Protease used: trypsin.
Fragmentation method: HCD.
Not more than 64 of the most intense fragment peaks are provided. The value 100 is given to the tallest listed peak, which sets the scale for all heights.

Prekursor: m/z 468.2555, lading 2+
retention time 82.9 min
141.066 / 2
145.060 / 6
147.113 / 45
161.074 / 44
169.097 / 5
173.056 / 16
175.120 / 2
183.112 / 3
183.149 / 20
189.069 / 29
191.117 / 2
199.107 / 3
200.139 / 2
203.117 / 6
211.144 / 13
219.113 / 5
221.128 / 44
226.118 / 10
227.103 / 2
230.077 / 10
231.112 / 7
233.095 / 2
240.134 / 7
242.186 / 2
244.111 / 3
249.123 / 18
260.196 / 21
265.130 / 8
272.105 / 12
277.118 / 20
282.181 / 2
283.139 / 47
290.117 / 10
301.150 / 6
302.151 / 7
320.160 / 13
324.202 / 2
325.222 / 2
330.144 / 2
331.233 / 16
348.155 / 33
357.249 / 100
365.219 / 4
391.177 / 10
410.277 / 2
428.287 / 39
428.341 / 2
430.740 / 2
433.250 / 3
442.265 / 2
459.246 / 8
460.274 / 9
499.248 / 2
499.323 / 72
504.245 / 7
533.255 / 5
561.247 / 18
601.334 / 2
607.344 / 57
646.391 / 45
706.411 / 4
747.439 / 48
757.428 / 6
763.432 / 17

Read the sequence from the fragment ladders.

Precursor neutral mass is 934.496 Da (m/z 468.2555, charge state 2+).

y-ion ladder, read starting at the C-terminus, from H2O plus a proton (19.018):
y1 147.113: +128.095 = K
y2 260.196: +113.083 = L/I
y3 357.249: +97.053 = P
y4 428.287: +71.038 = A
y5 499.323: +71.036 = A
y6 646.391: +147.068 = F
y7 747.439: +101.048 = T
From the last y ion up to MH+: 188.06 = perhaps G + M, or S + T (order unknown)

The b ladder begins at 1.007 (a proton) and is read from the N-terminus:
b2 189.069: +188.062 = perhaps G + M, or S + T (order unknown)
b3 290.117: +101.048 = T

Together the steps give [188.062 Da]TFAAPLK, with each open stretch written as its mass. L stands for leucine or isoleucine, which have the same mass.

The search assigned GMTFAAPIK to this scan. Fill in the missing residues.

188.062 Da is GM, whose residues add up to 188.062.
Peptide mass: 934.495 Da (calculated).

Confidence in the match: 99%
Ions assigned: 147.113 [y1], 161.074 [a2], 169.097 [int AP], 183.149 [int PI-CO], 189.069 [b2], 191.117 [int FA-CO], 211.144 [int PI], 219.113 [int FA], 221.128 [int TF-CO], 231.112 [int TF-H2O], 233.095 [int MT], 240.134 [int AAP], 242.186 [y2-H2O], 249.123 [int TF], 260.196 [y2], 272.105 [b3-H2O], 282.181 [int API], 290.117 [b3], 302.151 [int TFA-H2O], 320.160 [int TFA], 357.249 [y3], 365.219 [y7-H2O^2], 410.277 [y4-H2O], 428.287 [y4], 430.740 [y8-H2O^2], 459.246 [prec-H2O^2], 499.323 [y5], 561.247 [b6-H2O], 646.391 [y6], 747.439 [y7]
Apparently also in the isolation window: GDGVFEAIK [z=2] - 173.056 [b2], 230.077 [b3], 331.233 [y3], 460.274 [y4], 607.344 [y5], 706.411 [y6], 763.432 [y7]